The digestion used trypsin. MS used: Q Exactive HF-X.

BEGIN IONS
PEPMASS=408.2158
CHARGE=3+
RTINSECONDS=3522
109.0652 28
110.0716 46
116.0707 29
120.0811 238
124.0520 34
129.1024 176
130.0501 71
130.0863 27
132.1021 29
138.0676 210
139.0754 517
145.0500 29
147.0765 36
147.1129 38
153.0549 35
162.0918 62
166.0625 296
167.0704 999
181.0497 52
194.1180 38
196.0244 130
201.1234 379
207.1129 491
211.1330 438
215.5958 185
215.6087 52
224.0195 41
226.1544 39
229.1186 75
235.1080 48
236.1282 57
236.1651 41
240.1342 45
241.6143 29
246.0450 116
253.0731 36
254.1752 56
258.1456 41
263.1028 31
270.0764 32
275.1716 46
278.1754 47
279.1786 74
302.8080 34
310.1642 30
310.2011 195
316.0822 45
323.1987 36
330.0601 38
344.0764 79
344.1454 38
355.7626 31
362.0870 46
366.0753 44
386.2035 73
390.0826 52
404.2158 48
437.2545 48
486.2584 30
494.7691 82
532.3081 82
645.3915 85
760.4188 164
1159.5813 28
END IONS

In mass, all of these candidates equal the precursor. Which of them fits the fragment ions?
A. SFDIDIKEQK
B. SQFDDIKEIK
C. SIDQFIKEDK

SFDIDIKEQK, labeled A. Matched ions (b and y): 10 for A, 1 for B and 2 for C.

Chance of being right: 99%
Annotation: F immonium at 120.08; y1-H2O+ at 129.10; y1-NH3+ at 130.09; y1+ at 147.11; a2+ at 207.11; b2+ at 235.11; y2-NH3+ at 258.15; y2+ at 275.17; y5++ at 323.20; int(DID) at 344.15; y3-H2O+ at 386.20; y3+ at 404.22; y7++ at 437.25; y8-NH3++ at 486.26; y8++ at 494.77; y4+ at 532.31; y5+ at 645.39; y6+ at 760.42